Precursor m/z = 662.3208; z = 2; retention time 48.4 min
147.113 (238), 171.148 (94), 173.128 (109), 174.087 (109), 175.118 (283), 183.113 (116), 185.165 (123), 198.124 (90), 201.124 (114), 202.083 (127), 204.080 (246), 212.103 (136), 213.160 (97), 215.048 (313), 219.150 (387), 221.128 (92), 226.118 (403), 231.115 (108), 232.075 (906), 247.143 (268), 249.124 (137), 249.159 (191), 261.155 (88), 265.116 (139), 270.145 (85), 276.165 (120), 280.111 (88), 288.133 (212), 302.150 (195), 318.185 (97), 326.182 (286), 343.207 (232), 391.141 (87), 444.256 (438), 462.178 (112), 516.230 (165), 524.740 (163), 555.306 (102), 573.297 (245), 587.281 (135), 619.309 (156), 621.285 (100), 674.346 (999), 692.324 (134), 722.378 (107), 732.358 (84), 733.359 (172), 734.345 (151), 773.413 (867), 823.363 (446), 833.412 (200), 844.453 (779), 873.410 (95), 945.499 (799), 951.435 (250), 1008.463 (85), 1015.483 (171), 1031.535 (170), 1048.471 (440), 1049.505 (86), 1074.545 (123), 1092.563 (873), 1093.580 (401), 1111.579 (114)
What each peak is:
mz,ion
175.12,y1+
343.21,y3+
444.26,y4+
573.30,y5+
674.35,y6+
773.41,y7+
844.45,y8+
945.50,y9+
1092.56,y10+
232.08,b2+
326.18,y3-NH3+
462.18,b4-H2O+
204.08,a2+
173.13,internal VT-CO
183.11,internal VT-H2O
201.12,internal VT
221.13,internal FT-CO
231.12,internal FT-H2O
249.12,internal FT
270.15,internal TPA
Best match: AC[Carbamidomethyl]FTAVTETPAR
Probability: 99%
PTMs: carbamidomethylation on C2
Mass error: -1.4 ppm
Share of listed intensity explained: 51%
Bond coverage: 9 of 11
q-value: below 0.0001
From protein: Cytosine deaminase (codA, Q1LEJ6)

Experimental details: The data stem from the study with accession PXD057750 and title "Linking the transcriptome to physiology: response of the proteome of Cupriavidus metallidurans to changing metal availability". In terms of species, the sample is from Cupriavidus metallidurans CH34. The sample: medium: Tris-buffered mineral salt medium with sodium gluconate. Protease for the digest: trypsin. Spectra were recorded on Orbitrap Exploris 480 using HCD fragmentation.